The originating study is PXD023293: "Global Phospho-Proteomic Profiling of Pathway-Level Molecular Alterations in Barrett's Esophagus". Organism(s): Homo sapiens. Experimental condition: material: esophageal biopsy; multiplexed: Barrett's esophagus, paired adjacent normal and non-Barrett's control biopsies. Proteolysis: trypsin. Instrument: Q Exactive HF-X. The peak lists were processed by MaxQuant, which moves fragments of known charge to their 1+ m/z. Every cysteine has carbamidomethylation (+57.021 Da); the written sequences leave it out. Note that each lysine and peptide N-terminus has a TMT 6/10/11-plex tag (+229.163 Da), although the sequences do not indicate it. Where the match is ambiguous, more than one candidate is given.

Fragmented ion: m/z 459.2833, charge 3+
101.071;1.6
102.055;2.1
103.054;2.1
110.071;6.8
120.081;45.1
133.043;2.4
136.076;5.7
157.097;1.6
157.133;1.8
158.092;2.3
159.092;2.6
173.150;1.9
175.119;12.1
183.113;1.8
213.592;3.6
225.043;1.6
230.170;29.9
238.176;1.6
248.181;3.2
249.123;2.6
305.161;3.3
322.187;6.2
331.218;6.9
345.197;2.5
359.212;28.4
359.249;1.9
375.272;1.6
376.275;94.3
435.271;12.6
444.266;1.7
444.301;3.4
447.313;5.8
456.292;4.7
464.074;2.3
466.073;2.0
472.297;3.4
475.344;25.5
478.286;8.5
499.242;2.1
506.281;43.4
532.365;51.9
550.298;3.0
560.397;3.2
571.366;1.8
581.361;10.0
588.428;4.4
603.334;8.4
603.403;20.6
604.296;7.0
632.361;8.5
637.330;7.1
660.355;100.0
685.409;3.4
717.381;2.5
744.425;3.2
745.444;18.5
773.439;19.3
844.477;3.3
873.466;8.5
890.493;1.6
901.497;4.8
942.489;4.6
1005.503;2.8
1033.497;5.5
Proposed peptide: EFPGLAGVK [0.99]
Modifications: only the fixed ones
Theoretical neutral mass: 1374.8277 Da
Mass error: +0.3 ppm
Explained intensity: 75%
Bonds covered: 8 of 8
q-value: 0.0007
Source protein: Thioredoxin domain-containing protein 5 (TXNDC5, Q8NBS9)
Observed mass: 1374.828 Da
Order not fixed by the main ion series: none
Identified fragments: 660.36: b4, 376.28: y1, 532.37: y3, 120.08: immonium F, 506.28: b2, 230.17: whole tag, 359.21: b1, 475.34: y2, 603.40: y4, 773.44: b5, 745.44: a5, 632.36: a4, 478.29: a2, 603.33: b3, 331.22: a1, 901.50: b7, 844.48: b6, 102.06: immonium E, 359.25: y1-NH3, 238.18: y2++, 157.10: int(GV)